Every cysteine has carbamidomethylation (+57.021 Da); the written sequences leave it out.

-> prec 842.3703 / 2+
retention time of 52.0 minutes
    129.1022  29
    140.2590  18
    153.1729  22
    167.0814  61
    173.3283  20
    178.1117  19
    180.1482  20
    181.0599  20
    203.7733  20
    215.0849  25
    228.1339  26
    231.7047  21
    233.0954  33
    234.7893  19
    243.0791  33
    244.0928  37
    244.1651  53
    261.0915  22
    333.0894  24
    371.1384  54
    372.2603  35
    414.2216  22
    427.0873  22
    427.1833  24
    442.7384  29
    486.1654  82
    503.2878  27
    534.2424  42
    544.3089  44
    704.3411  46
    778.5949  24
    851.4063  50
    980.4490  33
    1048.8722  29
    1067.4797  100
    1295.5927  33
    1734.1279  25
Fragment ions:
244.1651: y2
372.2603: y3
544.3089: y5
704.3411: y6
851.4063: y7
980.4490: y8
1067.4797: y9
534.2424: y9²⁺
1295.5927: y11
261.0915: b2
129.1022: y1-H2O
243.0791: b2-H2O
371.1384: b3-H2O
486.1654: b4-H2O
233.0954: a2
244.0928: internal QD
Proposed peptide: EMQDLSEFCGDKPK - very strong, 99%
Elemental formula: C70H110N18O26S2; Explained intensity: 58%; Backbone bonds with an ion: 9 of 13; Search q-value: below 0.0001; Organism: Dicentrarchus labrax; Order not fixed by the main ion series: E1-M2, D4-L5, G10-D11, P13-K14

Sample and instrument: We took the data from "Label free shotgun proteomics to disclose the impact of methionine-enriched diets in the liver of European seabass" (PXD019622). The sample is from Dicentrarchus labrax. The sample: material: liver; time: 85 days of feeding. The protein sample was treated with trypsin for digestion. These spectra were measured on Q Exactive.